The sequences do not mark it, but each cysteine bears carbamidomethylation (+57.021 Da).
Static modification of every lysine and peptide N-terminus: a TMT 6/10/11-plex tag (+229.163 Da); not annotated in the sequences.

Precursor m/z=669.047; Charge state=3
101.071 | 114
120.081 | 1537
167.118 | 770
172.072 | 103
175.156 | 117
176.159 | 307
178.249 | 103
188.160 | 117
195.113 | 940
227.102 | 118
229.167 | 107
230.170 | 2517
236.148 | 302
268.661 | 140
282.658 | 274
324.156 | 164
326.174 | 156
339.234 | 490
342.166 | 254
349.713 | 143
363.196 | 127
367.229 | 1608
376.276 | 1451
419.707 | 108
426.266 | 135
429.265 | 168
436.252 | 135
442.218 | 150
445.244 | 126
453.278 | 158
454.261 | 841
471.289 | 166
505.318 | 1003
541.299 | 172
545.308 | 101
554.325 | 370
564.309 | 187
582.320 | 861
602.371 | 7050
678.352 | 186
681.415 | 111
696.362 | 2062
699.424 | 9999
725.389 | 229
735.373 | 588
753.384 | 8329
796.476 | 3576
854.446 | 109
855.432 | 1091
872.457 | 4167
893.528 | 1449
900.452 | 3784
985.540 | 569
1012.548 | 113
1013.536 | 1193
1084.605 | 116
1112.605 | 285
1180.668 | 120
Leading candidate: HSQNGFIVPPPPEK
Estimated confidence: 99%
Elemental formula: C87[13C]8H147N21[15N]2O24 | Neutral mass: 2004.119 Da | Order not fixed by the main ion series: none
Assignments:
y1 376.28
y2 505.32
y3 602.37
y4 699.42
y5 796.48
y6 893.53
b1 367.23
b2 454.26
b3 582.32
b4 696.36
b5 753.38
b6 900.45
b7 1013.54
b8 1112.61
y4-18 681.42
b2-18 436.25
b3-18 564.31
b3-18^2 282.66
b4-18 678.35
b5-18 735.37
b6-17^2 442.22
a1 339.23
a2 426.27
a3 554.33
a5 725.39
a6 872.46
a7 985.54
a8 1084.61
int PP-28 167.12
int NG 172.07
int PP 195.11
int PE 227.10
int PPE 324.16
Q immonium 101.07
F immonium 120.08
whole tag 230.17

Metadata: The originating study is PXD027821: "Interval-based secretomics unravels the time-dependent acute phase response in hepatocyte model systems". The sample was taken from Homo sapiens. Recorded for this sample: material: secretome (cell culture supernatant). The digesting enzyme was trypsin. Data acquired on Q Exactive.